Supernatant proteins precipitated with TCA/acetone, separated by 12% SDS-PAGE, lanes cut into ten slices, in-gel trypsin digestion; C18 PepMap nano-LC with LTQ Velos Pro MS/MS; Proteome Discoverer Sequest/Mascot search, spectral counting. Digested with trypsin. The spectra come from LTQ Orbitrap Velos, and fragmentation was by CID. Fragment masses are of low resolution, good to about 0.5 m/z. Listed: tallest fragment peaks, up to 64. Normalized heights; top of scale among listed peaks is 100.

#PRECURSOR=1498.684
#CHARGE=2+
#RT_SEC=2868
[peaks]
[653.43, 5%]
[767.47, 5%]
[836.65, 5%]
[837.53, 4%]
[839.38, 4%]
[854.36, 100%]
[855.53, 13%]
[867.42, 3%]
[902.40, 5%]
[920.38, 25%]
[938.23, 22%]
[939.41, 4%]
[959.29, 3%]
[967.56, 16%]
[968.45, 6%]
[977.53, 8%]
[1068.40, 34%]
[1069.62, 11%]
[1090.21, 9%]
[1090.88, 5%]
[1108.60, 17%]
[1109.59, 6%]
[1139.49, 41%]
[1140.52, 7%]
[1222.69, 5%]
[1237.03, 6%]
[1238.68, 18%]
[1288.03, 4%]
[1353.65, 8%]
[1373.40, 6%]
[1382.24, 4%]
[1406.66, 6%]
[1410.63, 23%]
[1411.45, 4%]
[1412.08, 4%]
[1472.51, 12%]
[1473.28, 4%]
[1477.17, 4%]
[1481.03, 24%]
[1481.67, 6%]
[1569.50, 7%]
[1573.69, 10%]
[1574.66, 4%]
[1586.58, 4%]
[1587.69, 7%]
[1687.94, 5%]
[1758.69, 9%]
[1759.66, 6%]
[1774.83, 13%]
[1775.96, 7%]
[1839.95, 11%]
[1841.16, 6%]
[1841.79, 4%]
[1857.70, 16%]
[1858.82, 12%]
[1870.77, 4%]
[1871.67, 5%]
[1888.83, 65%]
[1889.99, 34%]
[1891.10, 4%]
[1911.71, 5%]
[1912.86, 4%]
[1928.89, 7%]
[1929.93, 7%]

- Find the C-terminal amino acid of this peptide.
  Lysine (K)

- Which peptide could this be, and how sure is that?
  1) AYGMTSDLVGINSNYGDVATISNSC(cam)GTTK, probability 99%

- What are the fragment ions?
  [(653.43, "y6"), (767.47, "y7"), (839.38, "b8"), (854.36, "y8"), (855.53, "y8 13C"), (920.38, "b9-H2O"), (938.23, "b9"), (939.41, "b9 13C"), (967.56, "y9"), (968.45, "y9 13C"), (977.53, "b10-H2O"), (1068.40, "y10"), (1108.60, "b11"), (1109.59, "b11 13C"), (1139.49, "y11"), (1140.52, "y11 13C"), (1222.69, "b12"), (1237.03, "y24²⁺"), (1238.68, "y12"), (1353.65, "y13"), (1406.66, "b14-NH3"), (1410.63, "y14"), (1411.45, "y14 13C"), (1573.69, "y15"), (1574.66, "y15 13C"), (1586.58, "b15"), (1687.94, "y16"), (1758.69, "b17"), (1759.66, "b17 13C"), (1774.83, "y17"), (1775.96, "y17 13C"), (1839.95, "b18-H2O"), (1857.70, "b18"), (1858.82, "b18 13C"), (1870.77, "y18-H2O"), (1871.67, "y18-H2O 13C"), (1888.83, "y18"), (1889.99, "y18 13C"), (1911.71, "b19-NH3"), (1912.86, "b19-NH3 13C"), (1928.89, "b19"), (1929.93, "b19 13C")]

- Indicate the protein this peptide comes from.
  Pectate lyase (BN1708_003736, A0A0G4LQQ2), residues 177 to 205.